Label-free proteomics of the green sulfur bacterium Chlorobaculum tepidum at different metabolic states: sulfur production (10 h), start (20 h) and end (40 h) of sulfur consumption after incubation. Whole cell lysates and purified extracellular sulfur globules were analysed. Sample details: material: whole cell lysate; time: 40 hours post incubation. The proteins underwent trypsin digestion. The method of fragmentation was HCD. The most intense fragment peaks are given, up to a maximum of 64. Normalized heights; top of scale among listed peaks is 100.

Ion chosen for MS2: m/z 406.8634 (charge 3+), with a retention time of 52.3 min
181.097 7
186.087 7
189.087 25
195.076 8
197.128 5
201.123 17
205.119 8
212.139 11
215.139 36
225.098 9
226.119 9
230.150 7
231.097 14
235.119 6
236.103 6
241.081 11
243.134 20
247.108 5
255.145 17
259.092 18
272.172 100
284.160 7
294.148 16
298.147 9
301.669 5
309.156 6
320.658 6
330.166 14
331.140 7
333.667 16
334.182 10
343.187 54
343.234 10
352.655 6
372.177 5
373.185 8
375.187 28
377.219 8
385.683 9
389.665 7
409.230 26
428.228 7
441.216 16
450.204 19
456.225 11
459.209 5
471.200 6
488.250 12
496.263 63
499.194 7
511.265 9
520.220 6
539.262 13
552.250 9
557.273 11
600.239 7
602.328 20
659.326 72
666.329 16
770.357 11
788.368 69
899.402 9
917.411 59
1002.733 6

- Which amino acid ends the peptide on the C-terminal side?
  Arginine (R).

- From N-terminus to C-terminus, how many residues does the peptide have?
  10 residues in total.

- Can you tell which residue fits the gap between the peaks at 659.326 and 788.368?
  gap=129.042; residue=glutamate (E); residue mass=129.043

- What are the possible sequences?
  TSLEEYSHPR 99%

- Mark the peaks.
  - 189.087: b2
- 201.123: int. SL
- 205.119: y3(2+)
- 215.139: int. LE-CO
- 225.098: int. SH
- 231.097: int. EE-CO
- 235.119: int. HP
- 241.081: int. EE-H2O
- 243.134: int. LE
- 255.145: y2-NH3
- 259.092: int. EE
- 272.172: y2
- 284.160: b3-H2O
- 330.166: y5(2+)
- 372.177: int. LEE
- 385.683: y6-H2O(2+)
- 409.230: y3
- 450.204: y7-H2O(2+)
- 459.209: y7(2+)
- 496.263: y4
- 659.326: y5
- 770.357: y6-H2O
- 788.368: y6
- 899.402: y7-H2O
- 917.411: y7

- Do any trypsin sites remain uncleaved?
  Missed cleavages: none.

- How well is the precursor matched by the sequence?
  Expected m/z 406.8632; deviation +0.6 ppm.